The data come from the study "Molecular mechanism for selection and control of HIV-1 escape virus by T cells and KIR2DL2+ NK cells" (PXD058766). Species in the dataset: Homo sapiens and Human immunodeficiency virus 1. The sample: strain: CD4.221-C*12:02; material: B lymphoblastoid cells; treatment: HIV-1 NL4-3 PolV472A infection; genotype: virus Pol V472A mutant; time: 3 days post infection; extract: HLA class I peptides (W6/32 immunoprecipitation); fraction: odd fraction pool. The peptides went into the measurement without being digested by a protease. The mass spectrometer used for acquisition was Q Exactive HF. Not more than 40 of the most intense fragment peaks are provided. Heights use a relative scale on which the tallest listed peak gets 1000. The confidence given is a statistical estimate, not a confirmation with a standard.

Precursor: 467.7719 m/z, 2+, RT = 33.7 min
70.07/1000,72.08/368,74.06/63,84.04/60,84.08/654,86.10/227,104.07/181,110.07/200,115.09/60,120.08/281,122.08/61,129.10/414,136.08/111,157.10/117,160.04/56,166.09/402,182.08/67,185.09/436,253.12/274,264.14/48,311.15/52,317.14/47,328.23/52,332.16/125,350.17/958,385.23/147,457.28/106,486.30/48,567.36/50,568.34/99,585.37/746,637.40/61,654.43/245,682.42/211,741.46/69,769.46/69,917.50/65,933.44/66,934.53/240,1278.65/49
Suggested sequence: KAKSAVPSF
Confidence: 99%
Molecular formula: C43H71N11O12
Monoisotopic mass: 933.5284 Da
Share of listed intensity explained: 77%
Cleavages seen: 5 of 8
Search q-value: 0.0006
From protein: BBSome complex member BBS7 (BBS7, Q8IWZ6)
Protein positions: 371-379
Protein's organism: Homo sapiens
Neutral mass: 933.529 Da
Ion assignments:
70.07/1000 imm. P,72.08/368 imm. V,74.06/63 ?,84.04/60 ?,84.08/654 imm. K-NH3,86.10/227 ?,104.07/181 ?,110.07/200 ?,115.09/60 ?,120.08/281 imm. F,122.08/61 ?,129.10/414 ?,136.08/111 ?,157.10/117 int. PS-CO,160.04/56 ?,166.09/402 y1,182.08/67 ?,185.09/436 int. PS,253.12/274 y2,264.14/48 ?,311.15/52 ?,317.14/47 ?,328.23/52 b3,332.16/125 y3-H2O,350.17/958 y3,385.23/147 b8 2+,457.28/106 ?,486.30/48 b5,567.36/50 b6-H2O,568.34/99 b6-NH3,585.37/746 b6,637.40/61 ?,654.43/245 a7,682.42/211 b7,741.46/69 a8,769.46/69 b8,917.50/65 ?,933.44/66 ?,934.53/240 precursor,1278.65/49 ?